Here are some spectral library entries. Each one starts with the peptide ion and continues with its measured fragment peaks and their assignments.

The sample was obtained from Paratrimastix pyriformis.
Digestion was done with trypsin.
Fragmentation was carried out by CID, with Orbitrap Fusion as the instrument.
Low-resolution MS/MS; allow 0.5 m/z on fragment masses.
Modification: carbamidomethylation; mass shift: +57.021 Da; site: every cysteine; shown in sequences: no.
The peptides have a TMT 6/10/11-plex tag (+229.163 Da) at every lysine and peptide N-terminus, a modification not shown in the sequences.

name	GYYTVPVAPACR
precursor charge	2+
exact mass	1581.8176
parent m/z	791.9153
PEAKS
(287.24 7) <b1>
(376.30 5)
(422.21 9) <a2>
(450.26 13) <b2>
(455.88 4)
(472.31 9)
(473.47 5)
(486.14 9) <y9^2 or y4-NH3>
(503.23 13) <y4>
(557.16 6) <y5-NH3>
(574.27 8) <y5>
(585.28 14) <a3>
(613.23 16) <b3>
(617.78 7)
(630.30 10)
(670.28 10)
(681.60 4)
(685.43 4)
(686.25 4)
(696.31 14) <b4-H2O>
(699.24 4)
(700.31 6)
(714.28 49) <b4>
(715.19 5) <b4 M+1>
(723.59 6)
(732.55 7)
(734.38 5)
(737.87 8)
(746.37 11)
(753.15 6)
(755.91 4)
(758.80 10)
(759.70 20)
(760.43 10)
(761.35 7)
(769.51 8)
(770.44 100) <y7>
(771.52 6) <y7 M+1>
(773.52 10)
(780.12 17)
(783.00 20) <p-H2O^2>
(785.40 5) <a5>
(795.57 6) <b5-H2O>
(813.42 42) <b5>
(814.87 4)
(869.53 13) <y8>
(882.32 4)
(883.58 10)
(953.43 21) <y9-NH3>
(954.25 6) <y9-NH3 M+1>
(970.62 23) <y9>
(1009.64 14) <b7>
(1068.66 6)
(1080.68 25) <b8>
(1108.15 4)
(1111.57 7)
(1133.76 17) <y10>
(1196.65 5)
(1296.99 4)
(1353.86 7)
(1425.07 13)
(1425.95 11)
(1427.86 15)
(1428.87 7)
END
Conf.: 0.99

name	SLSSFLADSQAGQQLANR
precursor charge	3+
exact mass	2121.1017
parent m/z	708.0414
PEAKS
(272.23 5) <y2-NH3>
(289.26 25) <y2>
(331.18 3)
(343.25 3) <y3-NH3>
(360.32 30) <y3>
(376.30 3)
(402.21 3)
(430.24 4) <b2>
(432.78 17) <b6^2>
(468.34 16) <b7^2>
(473.30 22) <y4>
(517.12 5)
(525.80 7)
(528.16 3)
(536.80 4) <y10^2>
(560.26 5)
(569.35 25) <b9^2>
(584.39 3) <y5-NH3>
(585.61 4)
(587.18 2)
(594.29 2) <y11^2>
(601.31 18) <y5>
(602.42 2) <y5 M+1>
(604.31 4) <b4>
(621.24 3)
(624.34 9) <b10-H2O^2>
(633.28 10) <b10^2>
(659.94 12) <b11-H2O^2>
(668.79 94) <b11^2>
(669.84 7)
(688.56 3) <b12-H2O^2>
(690.51 3)
(696.29 29)
(697.36 11)
(729.42 7) <y6>
(751.38 20) <b5>
(752.63 6) <b13-H2O^2>
(761.46 6) <b13^2>
(769.46 13) <y7-NH3>
(786.51 56) <y7>
(816.79 8)
(825.40 32) <b14^2>
(840.43 6) <y8-NH3>
(857.63 33) <y8>
(864.58 23) <b6>
(873.13 9) <b15-H2O^2>
(882.04 100) <b15^2>
(883.29 5)
(899.66 7)
(908.48 6)
(909.14 5)
(917.62 67) <b16^2>
(935.61 21) <b7>
(936.78 2) <b7 M+1>
(965.66 3) <b17-H2O^2>
(974.60 11) <b17^2>
(985.54 6) <y9>
(1050.58 14) <b8>
(1051.62 3) <b8 M+1>
(1137.68 3) <b9>
(1187.68 3) <y11>
(1265.86 5) <b10>
(1336.88 4) <b11>
(1521.87 2) <b13>
END
Conf.: 0.99